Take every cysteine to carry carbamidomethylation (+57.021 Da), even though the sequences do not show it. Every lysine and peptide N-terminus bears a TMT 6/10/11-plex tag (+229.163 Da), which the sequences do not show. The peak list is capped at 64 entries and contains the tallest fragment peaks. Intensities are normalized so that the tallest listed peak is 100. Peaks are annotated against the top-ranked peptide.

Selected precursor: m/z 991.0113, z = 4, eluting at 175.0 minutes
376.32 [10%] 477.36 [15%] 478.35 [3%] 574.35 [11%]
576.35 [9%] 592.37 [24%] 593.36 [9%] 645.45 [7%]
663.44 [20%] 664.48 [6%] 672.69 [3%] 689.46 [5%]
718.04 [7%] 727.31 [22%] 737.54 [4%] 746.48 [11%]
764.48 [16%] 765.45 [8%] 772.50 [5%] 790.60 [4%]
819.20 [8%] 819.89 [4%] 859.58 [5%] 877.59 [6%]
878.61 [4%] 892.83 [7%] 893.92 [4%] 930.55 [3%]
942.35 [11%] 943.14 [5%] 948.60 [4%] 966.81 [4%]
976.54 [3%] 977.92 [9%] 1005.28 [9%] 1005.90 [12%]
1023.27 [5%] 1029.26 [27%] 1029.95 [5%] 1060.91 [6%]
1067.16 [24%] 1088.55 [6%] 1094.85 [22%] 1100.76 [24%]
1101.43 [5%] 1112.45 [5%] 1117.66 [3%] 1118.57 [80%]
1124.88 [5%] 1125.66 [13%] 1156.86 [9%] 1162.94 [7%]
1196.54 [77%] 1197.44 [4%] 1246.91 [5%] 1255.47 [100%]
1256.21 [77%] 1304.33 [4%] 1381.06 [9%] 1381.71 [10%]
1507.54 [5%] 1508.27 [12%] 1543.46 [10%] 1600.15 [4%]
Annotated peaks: {"376.32": "y1 +K", "477.36": "y2 +T", "592.37": "y3 +D", "663.44": "y4 +A", "764.48": "y5 +T", "877.59": "y6 +L", "948.60": "y7 +A", "689.46": "b4", "1005.90": "b16++", "1255.47": "b20++", "1381.06": "b23++ +PPG", "574.35": "y3-H2O", "645.45": "y4-H2O", "746.48": "y5-H2O", "859.58": "y6-H2O", "930.55": "y7-H2O", "478.35": "y2 isotope", "593.36": "y3 isotope", "664.48": "y4 isotope", "765.45": "y5 isotope", "878.61": "y6 isotope"}
Proposed sequence: QYPANQGQEVEYFVAGTHPYPPGPGVALTADTK
Confidence: probable
Mods: only the fixed ones | Formula: C175[13C]8H272N42[15N]2O54 | Mass error: +1.5 ppm | Explained intensity: 33% | Species: Homo sapiens | Neutral mass: 3960.016 Da

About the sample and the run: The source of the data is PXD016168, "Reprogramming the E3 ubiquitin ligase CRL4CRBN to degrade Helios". Origin (species): Homo sapiens. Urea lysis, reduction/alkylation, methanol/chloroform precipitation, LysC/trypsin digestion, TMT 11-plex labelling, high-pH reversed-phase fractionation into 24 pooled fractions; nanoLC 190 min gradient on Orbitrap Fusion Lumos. For digestion, trypsin was used. How were the spectra acquired? On Orbitrap Fusion Lumos, using CID. Expect fragment mass errors of up to 0.5 m/z.